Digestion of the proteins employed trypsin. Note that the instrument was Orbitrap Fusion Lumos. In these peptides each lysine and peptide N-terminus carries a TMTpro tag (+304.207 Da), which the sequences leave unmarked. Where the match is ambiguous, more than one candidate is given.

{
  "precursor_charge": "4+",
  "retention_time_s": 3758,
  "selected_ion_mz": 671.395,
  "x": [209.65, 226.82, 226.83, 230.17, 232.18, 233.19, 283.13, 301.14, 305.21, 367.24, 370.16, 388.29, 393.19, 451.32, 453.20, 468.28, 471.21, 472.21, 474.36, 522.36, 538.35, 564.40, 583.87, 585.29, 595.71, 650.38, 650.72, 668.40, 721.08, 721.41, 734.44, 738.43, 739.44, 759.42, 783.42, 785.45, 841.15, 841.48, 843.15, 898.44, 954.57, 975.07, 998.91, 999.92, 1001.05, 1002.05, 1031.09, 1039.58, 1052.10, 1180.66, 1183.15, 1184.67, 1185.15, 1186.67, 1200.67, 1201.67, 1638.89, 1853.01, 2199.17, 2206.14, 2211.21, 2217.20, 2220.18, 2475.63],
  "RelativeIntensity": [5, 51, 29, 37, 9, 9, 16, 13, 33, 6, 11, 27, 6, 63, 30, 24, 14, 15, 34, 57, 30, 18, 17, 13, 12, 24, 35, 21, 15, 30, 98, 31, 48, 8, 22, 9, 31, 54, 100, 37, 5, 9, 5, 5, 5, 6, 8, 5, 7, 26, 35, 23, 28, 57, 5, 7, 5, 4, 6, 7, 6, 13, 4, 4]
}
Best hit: YLSDDKWKPDAK
Estimated probability: 99%
Modifications: only the fixed ones
Formula: C99[13C]28H200N20[15N]8O33
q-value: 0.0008
Observed mass: 2681.551 Da
Peak annotations:
305.21 intact tag
451.32 y1
468.28 b1
522.36 y2
583.87 y5^2
595.71 y7^3
650.38 b8^3
650.72 b8^3 M+1
668.40 b3
721.08 b10^3
721.41 b10^3 M+1
734.44 y4
783.42 b4
898.44 b5
975.07 b8^2